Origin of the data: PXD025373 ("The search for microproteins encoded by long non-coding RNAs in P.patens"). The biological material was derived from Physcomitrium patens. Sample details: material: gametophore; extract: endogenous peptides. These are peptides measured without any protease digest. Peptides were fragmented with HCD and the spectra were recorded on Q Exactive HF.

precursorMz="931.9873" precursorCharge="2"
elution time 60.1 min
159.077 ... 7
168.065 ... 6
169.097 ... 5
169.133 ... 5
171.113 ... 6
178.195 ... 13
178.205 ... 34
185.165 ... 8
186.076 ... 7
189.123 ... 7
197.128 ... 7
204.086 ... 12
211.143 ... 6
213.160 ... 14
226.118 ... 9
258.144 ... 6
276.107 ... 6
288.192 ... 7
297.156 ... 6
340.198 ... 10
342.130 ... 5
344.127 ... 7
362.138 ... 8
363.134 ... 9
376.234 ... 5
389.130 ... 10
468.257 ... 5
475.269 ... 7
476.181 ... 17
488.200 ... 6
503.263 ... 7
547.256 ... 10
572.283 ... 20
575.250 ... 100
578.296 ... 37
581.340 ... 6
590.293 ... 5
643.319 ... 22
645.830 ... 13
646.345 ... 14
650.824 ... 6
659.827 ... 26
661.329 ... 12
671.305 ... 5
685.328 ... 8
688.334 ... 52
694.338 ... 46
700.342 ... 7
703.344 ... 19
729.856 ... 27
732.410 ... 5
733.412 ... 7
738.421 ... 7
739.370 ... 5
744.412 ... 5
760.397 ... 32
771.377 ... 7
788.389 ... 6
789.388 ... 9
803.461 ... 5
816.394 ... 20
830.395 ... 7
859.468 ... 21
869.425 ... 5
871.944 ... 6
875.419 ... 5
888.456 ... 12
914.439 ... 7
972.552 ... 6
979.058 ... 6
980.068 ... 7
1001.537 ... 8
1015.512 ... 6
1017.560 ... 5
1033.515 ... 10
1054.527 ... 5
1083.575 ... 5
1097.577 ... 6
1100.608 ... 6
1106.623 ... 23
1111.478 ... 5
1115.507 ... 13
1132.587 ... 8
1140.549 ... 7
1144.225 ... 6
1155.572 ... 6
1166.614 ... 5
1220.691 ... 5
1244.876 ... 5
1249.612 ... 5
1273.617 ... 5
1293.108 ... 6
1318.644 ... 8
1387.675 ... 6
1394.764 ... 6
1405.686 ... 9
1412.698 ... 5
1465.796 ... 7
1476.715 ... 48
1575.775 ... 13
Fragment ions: 189.123 y2; 288.192 y3; 362.138 b3; 476.181 b4; 575.250 b5; 688.334 b6; 816.394 b7; 578.296 b10^2; 1318.644 b11; 659.827 b11^2; 1405.686 b12; 703.344 b12^2; 1476.715 b13; 1575.775 b14; 788.389 b14^2; 171.113 y2-H2O; 344.127 b3-H2O; 671.305 b6-NH3; 650.824 b11-H2O^2; 1387.675 b12-H2O; 694.338 b12-H2O^2; 729.856 b13-H2O^2; 547.256 a5; 159.077 int. SA; 185.165 int. VI-CO; 213.160 int. VI; 226.118 int. QP; 258.144 int. SAV; 340.198 int. PNK; 363.134 int. TM(ox)N; 468.257 int. QPNK; 503.263 int. PNKY; 590.293 int. PNKYS; 661.329 int. PNKYSA
Rank 1: (ac)-ATM(ox)NVIQPNKYSAVVLG
Certainty: 0.98
Alternative assignments: nothing close
Calculated mass: 1861.9608 Da
Share of listed intensity explained: 51%
Backbone bonds with an ion: 11 of 16
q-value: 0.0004
From protein: Cytidyltransferase-like domain-containing protein (LOC112294990, A0A2K1J1E3)
Protein positions: 2-18
Measured neutral mass: 1861.960 Da
Order taken from the database: A1-M3, P8-K10, L16-G17